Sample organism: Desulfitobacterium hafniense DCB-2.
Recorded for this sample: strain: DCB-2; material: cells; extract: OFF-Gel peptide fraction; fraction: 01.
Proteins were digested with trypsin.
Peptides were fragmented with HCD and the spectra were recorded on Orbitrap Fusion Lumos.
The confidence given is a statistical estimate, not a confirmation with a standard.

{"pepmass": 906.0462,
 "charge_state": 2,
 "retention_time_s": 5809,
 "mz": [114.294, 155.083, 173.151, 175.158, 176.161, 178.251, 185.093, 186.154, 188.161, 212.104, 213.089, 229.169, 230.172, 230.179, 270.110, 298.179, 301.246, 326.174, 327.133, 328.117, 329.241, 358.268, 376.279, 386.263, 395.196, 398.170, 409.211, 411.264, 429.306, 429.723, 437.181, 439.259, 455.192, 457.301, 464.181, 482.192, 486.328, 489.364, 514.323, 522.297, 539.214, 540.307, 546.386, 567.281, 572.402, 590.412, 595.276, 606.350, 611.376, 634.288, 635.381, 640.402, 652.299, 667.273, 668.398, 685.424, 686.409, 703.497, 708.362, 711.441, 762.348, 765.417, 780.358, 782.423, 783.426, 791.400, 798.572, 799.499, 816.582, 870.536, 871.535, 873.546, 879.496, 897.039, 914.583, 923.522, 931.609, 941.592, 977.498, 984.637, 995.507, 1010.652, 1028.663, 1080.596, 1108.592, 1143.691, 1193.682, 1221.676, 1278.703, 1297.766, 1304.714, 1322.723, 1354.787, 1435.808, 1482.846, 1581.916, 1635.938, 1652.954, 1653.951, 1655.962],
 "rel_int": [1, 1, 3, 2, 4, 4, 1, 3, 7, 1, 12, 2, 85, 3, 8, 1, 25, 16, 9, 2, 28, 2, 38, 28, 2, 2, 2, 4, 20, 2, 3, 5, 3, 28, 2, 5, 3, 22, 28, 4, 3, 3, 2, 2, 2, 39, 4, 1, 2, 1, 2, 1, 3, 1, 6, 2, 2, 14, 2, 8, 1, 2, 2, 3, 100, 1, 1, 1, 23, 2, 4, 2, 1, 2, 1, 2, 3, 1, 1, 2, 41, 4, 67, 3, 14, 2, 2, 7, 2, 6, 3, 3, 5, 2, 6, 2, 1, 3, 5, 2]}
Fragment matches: 783.43 = b7, 230.17 = cleaved tag, 1028.66 = y7, 995.51 = b9, 590.41 = y3, 376.28 = y1, 386.26 = b2, 514.32 = b4, 457.30 = b3, 329.24 = b1, 301.25 = a1, 816.58 = y5, 489.36 = y2, 429.31 = a3, 326.17 = internal-PDL, 1108.59 = b10, 703.50 = y4, 213.09 = internal-DP, 327.13 = internal-GPGD, 270.11 = internal-PGD, 1221.68 = b11, 668.40 = b6, 1297.77 = y10, 1482.85 = y13, 1354.79 = y11, 439.26 = internal-PDLI, 482.19 = internal-PGDPD, 1010.65 = y7-H2O, 595.28 = internal-PGDPDL, 931.61 = y6, 540.31 = internal-PDLIT, 1304.71 = b12-H2O, 486.33 = a4, 1322.72 = b12, 1080.60 = a10, 1193.68 = a11, 358.27 = a2, 328.12 = internal-DPD, 1143.69 = y8, 1435.81 = b13, 572.40 = y3-H2O, 765.42 = b7-H2O, 897.04 = precursor-H2O^2, 611.38 = b5, 798.57 = y5-H2O, 185.09 = internal-DP-CO, 155.08 = internal-GP, 914.58 = y6-NH3, 977.50 = b9-H2O, 212.10 = internal-GPG, 640.40 = a6
Rank 1: (+229.16)-VGAGPGDPDLITLK(+229.16) - high, 99%
Mods: a TMT 6/10/11-plex tag on the N-terminus and a TMT 6/10/11-plex tag on K14
Chemical formula: C76[13C]8H141N17[15N]2O24
Calculated mass: 1810.0606 Da
Explained intensity: 86%
Species: Desulfitobacterium hafniense
Measured neutral mass: 1810.078 Da
Order not shown by the fragments: none